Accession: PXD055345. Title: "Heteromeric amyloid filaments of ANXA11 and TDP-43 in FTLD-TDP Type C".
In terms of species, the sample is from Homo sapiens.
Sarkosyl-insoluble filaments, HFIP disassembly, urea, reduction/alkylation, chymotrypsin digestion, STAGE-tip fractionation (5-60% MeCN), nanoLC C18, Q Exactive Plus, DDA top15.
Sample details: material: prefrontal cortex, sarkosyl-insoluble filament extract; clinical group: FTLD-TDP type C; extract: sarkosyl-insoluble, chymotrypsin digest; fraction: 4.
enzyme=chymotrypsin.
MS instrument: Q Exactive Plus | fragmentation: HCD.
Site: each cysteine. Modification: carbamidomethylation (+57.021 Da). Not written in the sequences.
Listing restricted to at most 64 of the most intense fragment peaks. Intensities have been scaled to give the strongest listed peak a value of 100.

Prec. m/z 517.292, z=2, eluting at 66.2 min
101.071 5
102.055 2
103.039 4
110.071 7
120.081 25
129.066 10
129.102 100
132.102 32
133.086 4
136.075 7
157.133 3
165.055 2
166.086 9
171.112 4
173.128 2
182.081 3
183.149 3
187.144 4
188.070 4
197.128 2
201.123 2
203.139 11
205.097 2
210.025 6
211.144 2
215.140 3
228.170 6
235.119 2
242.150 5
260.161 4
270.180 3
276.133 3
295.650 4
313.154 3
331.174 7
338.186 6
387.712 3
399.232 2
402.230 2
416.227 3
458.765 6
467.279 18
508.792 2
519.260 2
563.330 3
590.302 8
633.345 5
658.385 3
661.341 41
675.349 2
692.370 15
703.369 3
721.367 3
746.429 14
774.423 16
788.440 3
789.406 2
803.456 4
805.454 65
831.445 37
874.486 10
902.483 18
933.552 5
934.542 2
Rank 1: RFQSAAIGAL - 0.99
Modified residues: none
Explained intensity: 41%
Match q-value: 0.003
Precursor neutral mass: 1032.569 Da
Fragment matches:
ion	m/z
imm Q	101.07
imm F	120.08
y1	132.10
y2	203.14
y3-H2O	242.15
y3	260.16
b6++	331.17
b7++	387.71
b8++	416.23
b5	590.30
a6	633.35
b6	661.34
a7	746.43
b7	774.42
a8	803.46
b8	831.45
a9	874.49
b9	902.48
Probably mixed in: VKLERIQF (2+, m/z 516.81): y1 166.09, b2 228.17, y4 563.33, y5 692.37, y6 805.45, y7 933.55